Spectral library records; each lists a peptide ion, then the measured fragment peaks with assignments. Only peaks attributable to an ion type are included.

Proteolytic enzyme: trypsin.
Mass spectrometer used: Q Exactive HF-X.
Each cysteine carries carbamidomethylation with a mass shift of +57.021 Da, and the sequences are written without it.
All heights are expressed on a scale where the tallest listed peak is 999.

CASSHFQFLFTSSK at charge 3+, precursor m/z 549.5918
(101.071, 37) <Imm-Q>
(110.071, 91) <Imm-H>
(120.081, 999) <Imm-F>
(129.102, 262) <y1-H2O>
(130.086, 114) <y1-NH3>
(133.043, 71) <a1>
(147.112, 246) <y1>
(204.080, 123) <a2>
(216.134, 55) <y2-H2O>
(234.145, 46) <y2>
(321.176, 56) <y3>
(422.223, 63) <y4>
(569.291, 78) <y5>
(682.377, 37) <y6>
(829.442, 53) <y7>
Confidence: 99%